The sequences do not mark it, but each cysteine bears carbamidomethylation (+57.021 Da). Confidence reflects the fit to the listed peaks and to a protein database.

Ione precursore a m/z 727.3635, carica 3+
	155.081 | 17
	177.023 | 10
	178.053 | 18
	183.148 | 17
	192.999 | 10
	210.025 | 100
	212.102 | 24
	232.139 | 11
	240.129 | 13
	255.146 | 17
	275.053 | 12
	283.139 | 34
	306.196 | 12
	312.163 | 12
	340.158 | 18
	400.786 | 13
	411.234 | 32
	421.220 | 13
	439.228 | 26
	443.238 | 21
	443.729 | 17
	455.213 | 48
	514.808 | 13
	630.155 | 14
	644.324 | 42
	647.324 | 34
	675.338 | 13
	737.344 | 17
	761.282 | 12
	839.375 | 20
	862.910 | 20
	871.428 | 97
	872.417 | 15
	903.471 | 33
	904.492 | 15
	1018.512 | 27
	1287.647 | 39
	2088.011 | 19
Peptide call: VGPGGAPIEDPTADQKTQWGR
Estimated confidence: highly likely
Competing matches: none close
Precursor error: +1.3 ppm | Intensity explained: 58%
Matched peaks: 871.43 -> y15^2, 455.21 -> internal-PIED, 644.32 -> y11^2, 1287.65 -> y11, 283.14 -> internal-PGGA, 647.32 -> y5, 903.47 -> y7, 411.23 -> a6, 1018.51 -> y8, 439.23 -> b6, 212.10 -> internal-GPG, 443.24 -> y7-H2O^2, 862.91 -> y15-NH3^2, 155.08 -> internal-GP, 443.73 -> y7-NH3^2, 421.22 -> b6-H2O, 232.14 -> y2

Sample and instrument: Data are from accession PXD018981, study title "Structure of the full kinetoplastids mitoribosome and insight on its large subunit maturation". Species listed for the study: Leishmania tarentolae and Trypanosoma cruzi cruzi. The proteins had been digested by trypsin. The instrument was Q Exactive.